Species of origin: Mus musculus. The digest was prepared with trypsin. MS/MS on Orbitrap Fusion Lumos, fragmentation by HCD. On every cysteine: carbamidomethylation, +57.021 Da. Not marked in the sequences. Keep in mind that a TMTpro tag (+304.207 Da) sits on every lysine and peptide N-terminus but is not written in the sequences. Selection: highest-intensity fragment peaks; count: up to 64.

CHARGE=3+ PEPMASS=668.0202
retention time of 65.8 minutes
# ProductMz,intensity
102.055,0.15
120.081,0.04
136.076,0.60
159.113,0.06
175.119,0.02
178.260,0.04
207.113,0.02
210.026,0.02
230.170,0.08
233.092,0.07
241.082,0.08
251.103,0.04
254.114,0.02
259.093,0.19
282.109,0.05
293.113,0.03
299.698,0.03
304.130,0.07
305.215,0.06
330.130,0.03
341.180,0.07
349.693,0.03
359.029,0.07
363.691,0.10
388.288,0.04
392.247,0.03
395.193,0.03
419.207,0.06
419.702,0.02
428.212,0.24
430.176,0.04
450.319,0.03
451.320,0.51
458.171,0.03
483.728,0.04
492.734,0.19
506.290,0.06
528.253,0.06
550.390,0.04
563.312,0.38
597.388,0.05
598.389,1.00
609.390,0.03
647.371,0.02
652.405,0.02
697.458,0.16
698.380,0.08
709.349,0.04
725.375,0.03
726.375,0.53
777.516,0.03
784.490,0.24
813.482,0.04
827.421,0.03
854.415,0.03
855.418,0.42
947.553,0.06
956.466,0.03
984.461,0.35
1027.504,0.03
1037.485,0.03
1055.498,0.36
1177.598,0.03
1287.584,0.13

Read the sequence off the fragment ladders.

The 3+ precursor ion, m/z 668.0202, has neutral mass 2001.039 Da.

y ladder, read from the C-terminal end, beginning with water plus a proton (19.018):
y1 451.320: +432.302 = K(+304.21)
y2 598.389: +147.069 = F
y3 697.458: +99.069 = V
y4 784.490: +87.032 = S
y5 947.553: +163.063 = Y
Delta (MH+ - last y): 1054.49 = an unread stretch

Starting from a proton (1.007), the b series reads from the N-terminus:
b1 392.247: +391.240 = S with the terminal +304.21
b2 506.290: +114.043 = N
b3 563.312: +57.022 = G
b4 726.375: +163.063 = Y
b5 855.418: +129.043 = E
b6 984.461: +129.043 = E
b7 1055.498: +71.037 = A

Peptide match SNGYEEAYSVFK; calc. mass 2001.034 Da.

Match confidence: firm, 99%
Peak assignments: 102.06 is imm E, 120.08 is imm F, 136.08 is imm Y, 233.09 is internal-YS-H2O, 241.08 is internal-EE-H2O, 251.10 is internal-YS, 259.09 is internal-EE, 293.11 is internal-YE, 299.70 is y2 2+, 305.22 is tag ion, 330.13 is internal-EEA, 392.25 is b1, 451.32 is y1, 506.29 is b2, 563.31 is b3, 598.39 is y2, 697.46 is y3, 698.38 is a4, 709.35 is b4-NH3, 726.38 is b4, 784.49 is y4, 827.42 is a5, 855.42 is b5, 947.55 is y5, 956.47 is a6, 984.46 is b6, 1027.50 is a7, 1037.49 is b7-H2O, 1055.50 is b7, 1287.58 is b9-H2O